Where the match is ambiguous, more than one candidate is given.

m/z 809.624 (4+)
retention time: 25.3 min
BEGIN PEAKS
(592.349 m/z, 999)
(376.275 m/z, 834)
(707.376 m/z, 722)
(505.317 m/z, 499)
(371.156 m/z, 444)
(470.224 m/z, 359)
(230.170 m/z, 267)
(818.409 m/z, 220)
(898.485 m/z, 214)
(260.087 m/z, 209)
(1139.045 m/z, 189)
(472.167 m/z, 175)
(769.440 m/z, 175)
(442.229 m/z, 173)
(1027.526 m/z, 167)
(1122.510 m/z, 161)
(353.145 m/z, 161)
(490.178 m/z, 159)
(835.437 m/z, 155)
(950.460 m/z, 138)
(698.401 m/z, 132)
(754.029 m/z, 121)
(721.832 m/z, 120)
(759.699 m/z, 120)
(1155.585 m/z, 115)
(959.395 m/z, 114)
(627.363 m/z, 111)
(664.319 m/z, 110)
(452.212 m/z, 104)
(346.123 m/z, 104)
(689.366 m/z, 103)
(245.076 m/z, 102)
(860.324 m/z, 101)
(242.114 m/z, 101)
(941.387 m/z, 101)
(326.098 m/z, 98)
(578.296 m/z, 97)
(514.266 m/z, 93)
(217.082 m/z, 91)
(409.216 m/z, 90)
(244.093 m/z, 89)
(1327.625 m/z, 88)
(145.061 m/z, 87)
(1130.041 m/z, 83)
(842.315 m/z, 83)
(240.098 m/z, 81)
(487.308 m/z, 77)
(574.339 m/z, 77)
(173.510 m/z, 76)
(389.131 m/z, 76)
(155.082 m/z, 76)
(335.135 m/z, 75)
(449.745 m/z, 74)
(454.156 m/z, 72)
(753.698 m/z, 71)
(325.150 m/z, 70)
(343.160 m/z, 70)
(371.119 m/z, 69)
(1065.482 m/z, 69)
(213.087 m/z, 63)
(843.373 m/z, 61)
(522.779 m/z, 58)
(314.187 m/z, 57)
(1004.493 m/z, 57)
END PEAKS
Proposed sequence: SGDETPGSEVPGDK[TMT6plex]AAEEQGDDQDSEK[TMT6plex]
Est. probability: 99%
Close rivals: none
Molecular formula: C125[13C]8H209N33[15N]2O58 | Calculated mass: 3234.4690 Da | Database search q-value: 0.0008 | Protein match: Heterogeneous nuclear ribonucleoprotein U-like protein 2 (HNRNPUL2, Q1KMD3) | Location: 161-187 | Precursor neutral mass: 3234.467 Da | Order not shown by the fragments: S1-G2, P6-E9, P11-D13, K14-Q19
Annotated peaks:
y1 +K[TMT6plex]	376.275
y2 +E	505.317
y3 +S	592.349
y4 +D	707.376
y5 +Q	835.437
y6 +D	950.460
y7 +D	1065.482
y8 +G	1122.510
y14 2+	1004.493
y17 2+ +PGD	1139.045
y17 3+	759.699
b2 +SG	145.061
b3 +D	260.087
b4 +E	389.131
b5 +T	490.178
b9	860.324
b10 +V	959.395
y2-H2O	487.308
y3-H2O	574.339
y4-H2O	689.366
y5-NH3	818.409
y5-H2O 2+	409.216
y17-H2O 2+	1130.041
b4-H2O	371.119
b5-H2O	472.167
b9-H2O	842.315
b10-H2O	941.387
PG internal	155.082
SE internal	217.082
PGS internal	242.114
DQ internal	244.093
DE internal	245.076
TPGS internal	343.160
DET internal	346.123
PGSE internal	371.156
PGSEV internal	470.224
PGDK[TMT6plex] internal	627.363
PGDK[TMT6plex]A internal	698.401
PGDK[TMT6plex]AA internal	769.440
cleaved tag	230.170

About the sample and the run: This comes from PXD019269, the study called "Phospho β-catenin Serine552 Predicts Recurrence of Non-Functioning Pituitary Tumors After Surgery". The sample was prepared from Homo sapiens. Conditions of this sample: material: pituitary tumour tissue; clinical group: non-functioning pituitary tumour; extract: TiO2 phosphopeptide enrichment; tmt channels: non-invasive/non-recurrent (126), invasive (127, 129), recurrent (130); fraction: bRPLC fraction 8. Protease: trypsin. Instrument: LTQ Orbitrap (fragmentation by HCD).